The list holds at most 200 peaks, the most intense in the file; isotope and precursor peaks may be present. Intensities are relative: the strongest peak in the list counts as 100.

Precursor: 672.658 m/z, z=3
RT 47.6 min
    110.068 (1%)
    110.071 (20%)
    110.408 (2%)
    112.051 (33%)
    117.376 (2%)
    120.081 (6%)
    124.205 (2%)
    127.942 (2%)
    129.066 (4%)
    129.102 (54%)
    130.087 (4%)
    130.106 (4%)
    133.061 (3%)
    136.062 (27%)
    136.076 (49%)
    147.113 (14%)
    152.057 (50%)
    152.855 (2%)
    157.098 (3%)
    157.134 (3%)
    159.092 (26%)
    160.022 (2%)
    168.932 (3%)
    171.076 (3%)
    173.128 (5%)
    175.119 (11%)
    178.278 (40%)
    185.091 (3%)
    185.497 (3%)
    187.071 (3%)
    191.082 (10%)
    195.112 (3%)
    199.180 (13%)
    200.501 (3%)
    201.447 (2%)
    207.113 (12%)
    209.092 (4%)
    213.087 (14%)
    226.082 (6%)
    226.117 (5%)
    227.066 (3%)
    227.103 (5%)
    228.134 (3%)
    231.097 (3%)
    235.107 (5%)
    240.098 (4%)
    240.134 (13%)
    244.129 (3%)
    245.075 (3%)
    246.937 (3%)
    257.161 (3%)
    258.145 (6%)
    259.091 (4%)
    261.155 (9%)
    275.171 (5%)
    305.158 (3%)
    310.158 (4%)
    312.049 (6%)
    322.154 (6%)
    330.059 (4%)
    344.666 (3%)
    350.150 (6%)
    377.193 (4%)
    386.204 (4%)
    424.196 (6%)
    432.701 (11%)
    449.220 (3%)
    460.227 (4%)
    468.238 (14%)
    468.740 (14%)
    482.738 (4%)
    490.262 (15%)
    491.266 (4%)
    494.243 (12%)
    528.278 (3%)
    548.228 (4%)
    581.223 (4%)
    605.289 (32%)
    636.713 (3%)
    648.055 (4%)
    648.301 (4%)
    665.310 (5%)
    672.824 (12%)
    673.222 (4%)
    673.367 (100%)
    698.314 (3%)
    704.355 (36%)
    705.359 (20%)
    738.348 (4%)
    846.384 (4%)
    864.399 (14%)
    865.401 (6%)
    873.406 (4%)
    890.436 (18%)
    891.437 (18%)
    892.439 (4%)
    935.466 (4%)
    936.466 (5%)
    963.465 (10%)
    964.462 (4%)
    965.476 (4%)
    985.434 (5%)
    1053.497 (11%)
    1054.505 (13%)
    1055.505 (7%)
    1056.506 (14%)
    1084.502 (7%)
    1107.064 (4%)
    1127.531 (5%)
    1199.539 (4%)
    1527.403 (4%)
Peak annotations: 129.10: y1-H2O, 136.08: imm. Y, 704.36: y6, 605.29: y5, 159.09: imm. W, 110.07: imm. H, 705.36: y6 13C, 891.44: y7 13C, 890.44: y7, 490.26: y4, 147.11: y1, 864.40: b10, 1054.51: y8 13C, 432.70: b10(2+), 1053.50: y8, 963.47: b11, 1055.51: y8 13C2, 865.40: b10 13C, 258.15: y2-NH3, 275.17: y2, 964.46: b11 13C, 377.19: b3-H2O, 892.44: y7 13C2, 491.27: y4 13C, 846.38: b10-H2O, 873.41: y7-NH3, 935.47: a11, 386.20: y3-NH3, 130.11: y1-H2O 13C, 130.09: y1-NH3, 449.22: VYW internal, 257.16: y2-H2O
Candidates:
#1 HKEPSGGGGGVYWVDSQQK: 0.90
PTMs: none; Formula: C88H130N26O29; Calculated monoisotopic mass: 2014.9497 Da

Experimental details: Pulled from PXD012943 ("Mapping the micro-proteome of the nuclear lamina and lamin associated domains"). Source organism: Mus musculus. Proteins were digested with trypsin. These are HCD spectra acquired on LTQ Orbitrap.